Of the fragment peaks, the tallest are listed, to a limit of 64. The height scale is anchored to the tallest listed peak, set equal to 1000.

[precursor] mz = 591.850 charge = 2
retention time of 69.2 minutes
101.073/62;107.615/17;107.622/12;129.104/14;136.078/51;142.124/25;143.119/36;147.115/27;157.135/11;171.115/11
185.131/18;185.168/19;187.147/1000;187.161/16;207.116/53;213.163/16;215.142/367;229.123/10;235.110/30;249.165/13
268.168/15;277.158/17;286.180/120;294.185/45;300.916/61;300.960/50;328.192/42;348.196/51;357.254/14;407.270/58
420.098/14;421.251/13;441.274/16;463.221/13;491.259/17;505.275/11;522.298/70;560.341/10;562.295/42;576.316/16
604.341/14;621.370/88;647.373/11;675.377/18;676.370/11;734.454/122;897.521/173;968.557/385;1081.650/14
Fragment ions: y1 at 147.12, y2 at 294.19, y3 at 407.27, y4 at 522.30, y5 at 621.37, y6 at 734.45, y7 at 897.52, y8 at 968.56, y9 at 1081.65, b2 at 215.14, b3 at 286.18, y1-H2O at 129.10, y2-NH3 at 277.16, y4-NH3 at 505.28, y5-NH3 at 604.34, b3-H2O at 268.17, a2 at 187.15, internal-LA-CO at 157.14, internal-LA at 185.13, internal-LV-CO at 185.17, internal-AY-CO at 207.12, internal-LV at 213.16, internal-DL at 229.12, internal-AY at 235.11, internal-LVD at 328.19, internal-LAY at 348.20, internal-LVDL at 441.27, internal-YLVD at 491.26, imm(Y) at 136.08
Top candidate: TLAYLVDLFK
ID confidence: 99%
Modified residues: none; Matched intensity: 86%; Backbone bonds with an ion: 9 of 9; Observed mass: 1181.685 Da; Residues the ladder does not order: none

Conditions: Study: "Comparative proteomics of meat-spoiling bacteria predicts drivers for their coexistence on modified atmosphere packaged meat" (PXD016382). Sample conditions: material: bacterial cells; medium: meat simulation medium; time: exponential growth phase. Protease for the digest: trypsin. Mass spectrometer Q Exactive HF-X, fragmentation HCD.